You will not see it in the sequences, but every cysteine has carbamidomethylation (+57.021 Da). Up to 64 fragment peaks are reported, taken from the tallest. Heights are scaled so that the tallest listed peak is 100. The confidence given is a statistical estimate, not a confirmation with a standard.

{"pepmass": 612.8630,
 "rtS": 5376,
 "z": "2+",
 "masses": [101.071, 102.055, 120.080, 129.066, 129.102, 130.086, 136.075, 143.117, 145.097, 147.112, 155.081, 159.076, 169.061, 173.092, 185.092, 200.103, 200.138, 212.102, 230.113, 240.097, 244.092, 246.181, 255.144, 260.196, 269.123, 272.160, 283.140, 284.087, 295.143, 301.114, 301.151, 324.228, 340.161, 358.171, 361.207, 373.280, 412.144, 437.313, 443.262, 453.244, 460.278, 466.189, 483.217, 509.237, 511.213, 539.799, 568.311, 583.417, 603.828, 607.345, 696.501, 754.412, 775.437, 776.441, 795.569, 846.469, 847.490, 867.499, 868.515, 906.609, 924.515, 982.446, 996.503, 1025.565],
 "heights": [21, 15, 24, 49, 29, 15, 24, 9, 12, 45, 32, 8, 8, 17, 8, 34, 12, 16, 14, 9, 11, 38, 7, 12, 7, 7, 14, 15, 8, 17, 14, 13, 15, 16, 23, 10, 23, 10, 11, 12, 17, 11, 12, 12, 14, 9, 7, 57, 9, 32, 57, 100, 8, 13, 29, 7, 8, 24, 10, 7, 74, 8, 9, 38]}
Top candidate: EGDQVLPILLK
Probability correct: 0.99
Theoretical neutral mass: 1223.7125 Da; Bonds covered: 6 of 10; Precursor neutral mass: 1223.711 Da; Order not shown by the fragments: E1-Q4, P7-I8
Annotated peaks:
- immonium Q, 101.07
- a1, 102.06
- y1-H2O, 129.10
- y1-NH3, 130.09
- y1, 147.11
- a2, 159.08
- b2-H2O, 169.06
- y2, 260.20
- b3-H2O, 284.09
- int. GDQ, 301.11
- int. LPI, 324.23
- y3, 373.28
- b4-H2O, 412.14
- int. LPIL, 437.31
- b5-H2O, 511.21
- y5, 583.42
- y6, 696.50
- y7, 795.57
- y8-NH3, 906.61
Probable co-eluting peptide: AGATGIFFVDVK/2 at m/z 612.83, with b2 129.07, b3 200.10, y2 246.18, b4 301.15, b5 358.17, y3 361.21, y4 460.28, y5 607.35, y6 754.41, y7 867.50, y8 924.52, y9 1025.57

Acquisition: The peptides result from digestion with trypsin. The instrument was Orbitrap Exploris 480, and the fragmentation method was HCD.